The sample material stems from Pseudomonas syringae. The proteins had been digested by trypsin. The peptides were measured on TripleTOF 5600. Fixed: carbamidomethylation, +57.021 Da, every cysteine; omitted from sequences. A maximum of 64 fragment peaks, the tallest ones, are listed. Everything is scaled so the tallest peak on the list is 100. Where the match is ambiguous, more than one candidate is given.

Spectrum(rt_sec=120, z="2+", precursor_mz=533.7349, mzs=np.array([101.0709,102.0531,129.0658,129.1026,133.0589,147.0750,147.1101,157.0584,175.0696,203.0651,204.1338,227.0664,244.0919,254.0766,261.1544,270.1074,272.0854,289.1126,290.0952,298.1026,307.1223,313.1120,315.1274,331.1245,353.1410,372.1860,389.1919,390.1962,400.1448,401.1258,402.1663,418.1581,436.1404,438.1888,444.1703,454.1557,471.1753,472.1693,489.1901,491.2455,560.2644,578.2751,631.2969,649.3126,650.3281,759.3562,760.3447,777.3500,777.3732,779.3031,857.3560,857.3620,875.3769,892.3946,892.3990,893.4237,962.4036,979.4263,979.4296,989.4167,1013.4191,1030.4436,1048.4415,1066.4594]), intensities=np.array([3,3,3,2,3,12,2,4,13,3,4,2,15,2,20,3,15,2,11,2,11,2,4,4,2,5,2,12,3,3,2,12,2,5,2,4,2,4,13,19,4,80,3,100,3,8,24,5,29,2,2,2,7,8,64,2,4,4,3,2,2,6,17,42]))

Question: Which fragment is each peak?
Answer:
y1: 147.1101
y2: 204.1338
y3: 261.1544
y4: 390.1962
y5: 491.2455
y6: 578.2751
y7: 649.3126
y8: 777.3732
y8^2: 389.1919
y9: 892.3990
y10: 979.4296
b2: 175.0696
b3: 290.0952
b4: 418.1581
b5: 489.1901
y1-H2O: 129.1026
y4-H2O: 372.1860
y6-H2O: 560.2644
y7-H2O: 631.2969
y8-H2O: 759.3562
y8-NH3: 760.3447
y9-NH3: 875.3769
y9-NH3^2: 438.1888
y10-NH3: 962.4036
b2-H2O: 157.0584
b3-H2O: 272.0854
b4-H2O: 400.1448
b4-NH3: 401.1258
b5-H2O: 471.1753
b5-NH3: 472.1693
a2: 147.0750
p: 1066.4594
internal SD: 203.0651
internal DQ: 244.0919
internal SDQ-H2O: 313.1120
internal DQA: 315.1274
internal SDQ: 331.1245
imm. Q: 101.0709
imm. E: 102.0531

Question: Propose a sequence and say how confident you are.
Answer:
#1 SSDQASTEGGK - 99%

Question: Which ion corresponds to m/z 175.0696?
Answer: What appears at m/z 175.0696 is b2, namely the first 2 residues (SS), charge 1+.